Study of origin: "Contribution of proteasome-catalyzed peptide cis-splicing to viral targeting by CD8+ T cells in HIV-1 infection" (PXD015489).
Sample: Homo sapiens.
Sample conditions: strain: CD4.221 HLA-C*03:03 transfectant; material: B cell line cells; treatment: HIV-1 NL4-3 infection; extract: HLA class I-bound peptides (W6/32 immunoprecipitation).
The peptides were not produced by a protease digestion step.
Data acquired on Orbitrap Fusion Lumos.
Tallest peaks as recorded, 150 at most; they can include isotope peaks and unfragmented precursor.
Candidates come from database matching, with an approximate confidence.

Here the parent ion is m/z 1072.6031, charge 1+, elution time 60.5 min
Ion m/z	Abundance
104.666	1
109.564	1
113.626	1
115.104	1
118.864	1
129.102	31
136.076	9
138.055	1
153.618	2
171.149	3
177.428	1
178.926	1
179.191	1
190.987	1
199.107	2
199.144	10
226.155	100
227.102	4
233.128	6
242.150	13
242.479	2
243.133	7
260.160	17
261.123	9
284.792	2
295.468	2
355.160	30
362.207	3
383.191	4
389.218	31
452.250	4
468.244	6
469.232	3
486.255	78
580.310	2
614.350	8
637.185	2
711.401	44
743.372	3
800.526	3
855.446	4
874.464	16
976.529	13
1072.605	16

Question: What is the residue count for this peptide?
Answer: It contains 9 residues.

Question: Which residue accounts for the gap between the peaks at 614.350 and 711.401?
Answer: Measured gap 97.051 versus residue mass 97.053: a match to proline (P).

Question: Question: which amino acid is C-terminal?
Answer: Leucine or isoleucine, symbol L/I.

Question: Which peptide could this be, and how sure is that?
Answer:
* VVYPKPEQL: 99%

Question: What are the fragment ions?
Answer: 136.076 Y immonium | 171.149 a2 | 199.107 internal-PE-CO | 199.144 b2 | 226.155 internal-PK | 227.102 internal-PE | 233.128 internal-YP-CO | 242.150 y2-H2O | 260.160 y2 | 261.123 internal-YP | 355.160 internal-PEQ | 362.207 b3 | 389.218 internal-YPK | 452.250 internal-PKPE | 468.244 y4-H2O | 469.232 y4-NH3 | 486.255 y4 | 580.310 internal-PKPEQ | 614.350 y5 | 711.401 y6 | 874.464 y7 | 1072.605 precursor

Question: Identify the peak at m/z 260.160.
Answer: m/z 260.160 is labelled y2, which refers to the last 2 residues (QL), charge 1+.

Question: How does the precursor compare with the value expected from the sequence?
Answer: The computed m/z is 1072.6037; the error is therefore -0.6 ppm.

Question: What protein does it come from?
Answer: Transmembrane protein 50B (TMEM50B, P56557), residues 46 to 54.